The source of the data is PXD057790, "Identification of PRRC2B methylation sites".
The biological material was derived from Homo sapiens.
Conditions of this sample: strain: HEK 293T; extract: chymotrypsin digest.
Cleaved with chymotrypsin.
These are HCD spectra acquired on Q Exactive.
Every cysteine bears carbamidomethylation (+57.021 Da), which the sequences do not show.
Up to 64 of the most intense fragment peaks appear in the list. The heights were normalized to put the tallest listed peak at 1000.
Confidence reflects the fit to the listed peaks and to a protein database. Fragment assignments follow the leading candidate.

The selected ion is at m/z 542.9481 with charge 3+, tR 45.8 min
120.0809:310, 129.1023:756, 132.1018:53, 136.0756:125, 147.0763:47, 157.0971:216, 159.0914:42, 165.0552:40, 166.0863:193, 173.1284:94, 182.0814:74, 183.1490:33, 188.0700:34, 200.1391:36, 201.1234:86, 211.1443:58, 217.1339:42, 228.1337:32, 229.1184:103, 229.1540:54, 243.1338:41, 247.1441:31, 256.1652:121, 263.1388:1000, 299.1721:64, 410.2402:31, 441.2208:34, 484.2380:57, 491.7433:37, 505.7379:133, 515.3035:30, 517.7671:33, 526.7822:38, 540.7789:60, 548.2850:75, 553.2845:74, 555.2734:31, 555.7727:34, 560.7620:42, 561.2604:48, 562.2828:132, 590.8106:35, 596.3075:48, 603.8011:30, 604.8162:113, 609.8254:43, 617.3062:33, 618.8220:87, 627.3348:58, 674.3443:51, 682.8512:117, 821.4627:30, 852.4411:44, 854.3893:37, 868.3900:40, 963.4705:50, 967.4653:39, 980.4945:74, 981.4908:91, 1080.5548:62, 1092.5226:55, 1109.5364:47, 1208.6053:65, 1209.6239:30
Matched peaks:
166.09,y1 +F
263.14,y2 +P
157.10,b2 +GV
256.17,b3 +V
441.22,b8++
505.74,b9++ +E
562.28,b10++ +L
618.82,b11++ +L
682.85,b12++ +Q
553.28,b10-H2O++
609.83,b11-H2O++
674.34,b12-NH3++
129.10,a2
200.14,internal-AK
201.12,internal-VE-CO
229.12,internal-VE
243.13,internal-EL
120.08,F immonium
First choice: GVVECAKHELLQPF (prob. 0.99)
Chemical formula: C73H115N19O21S | Cleavages seen: 8 of 13 | Protein: Proliferation-associated protein 2G4 (PA2G4, Q9UQ80) | Protein positions: 292-305 | Neutral mass: 1625.822 Da | Specificity: one end was not made by the enzyme